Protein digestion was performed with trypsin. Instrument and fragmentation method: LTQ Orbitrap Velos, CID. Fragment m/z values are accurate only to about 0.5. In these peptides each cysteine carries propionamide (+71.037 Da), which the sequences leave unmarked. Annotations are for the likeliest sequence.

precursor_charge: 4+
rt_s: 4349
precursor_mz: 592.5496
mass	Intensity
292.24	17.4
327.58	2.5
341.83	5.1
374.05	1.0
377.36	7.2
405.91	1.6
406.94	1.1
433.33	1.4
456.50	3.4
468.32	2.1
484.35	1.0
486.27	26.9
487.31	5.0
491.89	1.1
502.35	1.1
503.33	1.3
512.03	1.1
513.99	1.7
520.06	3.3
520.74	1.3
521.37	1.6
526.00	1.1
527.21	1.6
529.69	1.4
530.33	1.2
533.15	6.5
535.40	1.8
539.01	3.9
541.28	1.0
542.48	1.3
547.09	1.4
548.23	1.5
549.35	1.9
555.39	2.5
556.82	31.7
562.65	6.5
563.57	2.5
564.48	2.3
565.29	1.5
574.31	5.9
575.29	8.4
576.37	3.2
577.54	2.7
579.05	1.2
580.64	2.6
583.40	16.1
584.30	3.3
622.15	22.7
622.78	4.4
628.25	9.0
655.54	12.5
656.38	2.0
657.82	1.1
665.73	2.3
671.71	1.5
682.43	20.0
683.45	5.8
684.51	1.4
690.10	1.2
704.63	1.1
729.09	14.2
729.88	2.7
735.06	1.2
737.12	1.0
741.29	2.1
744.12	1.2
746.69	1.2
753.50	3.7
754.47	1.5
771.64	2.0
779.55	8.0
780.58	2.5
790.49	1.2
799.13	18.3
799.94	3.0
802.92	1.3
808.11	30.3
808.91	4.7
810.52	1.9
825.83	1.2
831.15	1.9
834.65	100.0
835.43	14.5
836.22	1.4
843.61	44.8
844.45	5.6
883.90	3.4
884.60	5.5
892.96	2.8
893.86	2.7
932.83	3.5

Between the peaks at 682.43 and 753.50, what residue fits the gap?
Taking the difference yields 71.07, in agreement with alanine (A), residue mass 71.04.

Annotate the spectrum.
* 655.54 = y11++
* 729.09 = y12++
* 779.55 = y13++
* 808.11 = y14++
* 843.61 = y15++
* 892.96 = y16++
* 628.25 = y17+++
* 486.27 = b4
* 583.40 = b5
* 292.24 = b5++
* 682.43 = b6
* 753.50 = b7
* 799.13 = y14-H2O++
* 834.65 = y15-H2O++
* 556.82 = y15-H2O+++
* 468.32 = b4-H2O
* 487.31 = b4 iso1
* 584.30 = b5 iso1
* 683.45 = b6 iso1
* 754.47 = b7 iso1

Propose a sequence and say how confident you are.
- KEEVPVAGTFWDMMGLSDKVK (99%)

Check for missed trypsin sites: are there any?
Cleavage was missed after K1 and K19, for a total of 2.

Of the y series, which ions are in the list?
y11, y12, y13, y14, y15, y16 and y17.

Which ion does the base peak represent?
The identity of the m/z 834.65 peak is y15-H2O++: the last 15 residues (AGTFWDMMGLSDKVK), charge 2+ after loss of water.

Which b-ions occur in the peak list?
b4, b5, b6 and b7.